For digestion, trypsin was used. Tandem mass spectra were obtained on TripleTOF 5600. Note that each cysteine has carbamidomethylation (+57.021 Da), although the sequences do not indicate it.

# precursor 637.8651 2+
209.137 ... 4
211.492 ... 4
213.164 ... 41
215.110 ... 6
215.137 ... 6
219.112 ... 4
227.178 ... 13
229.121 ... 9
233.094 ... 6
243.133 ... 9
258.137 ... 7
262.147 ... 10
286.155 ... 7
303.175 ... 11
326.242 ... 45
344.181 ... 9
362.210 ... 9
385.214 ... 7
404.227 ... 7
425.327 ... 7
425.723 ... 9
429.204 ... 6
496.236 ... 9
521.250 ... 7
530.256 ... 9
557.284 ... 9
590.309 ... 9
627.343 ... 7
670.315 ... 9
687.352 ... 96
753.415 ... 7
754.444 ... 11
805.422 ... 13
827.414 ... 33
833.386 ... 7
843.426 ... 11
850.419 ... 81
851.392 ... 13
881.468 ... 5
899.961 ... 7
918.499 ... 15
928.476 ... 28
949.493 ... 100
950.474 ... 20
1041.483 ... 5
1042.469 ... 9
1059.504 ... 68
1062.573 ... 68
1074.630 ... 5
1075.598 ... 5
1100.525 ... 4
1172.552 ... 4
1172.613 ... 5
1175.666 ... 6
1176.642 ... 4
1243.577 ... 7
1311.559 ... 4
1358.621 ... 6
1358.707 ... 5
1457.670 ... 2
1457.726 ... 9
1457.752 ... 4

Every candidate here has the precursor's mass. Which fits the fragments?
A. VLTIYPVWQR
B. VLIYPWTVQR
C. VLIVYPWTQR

Choice C, VLIVYPWTQR. How many b and y ions match? 4 for A, 6 for B and 11 for C.

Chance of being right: 0.99
Fragment ions: {"303.175": "y2", "404.227": "y3", "590.309": "y4", "687.352": "y5", "344.181": "y5^2+", "850.419": "y6", "949.493": "y7", "1062.573": "y8", "1175.666": "y9", "213.164": "b2", "326.242": "b3", "286.155": "y2-NH3", "833.386": "y6-NH3"}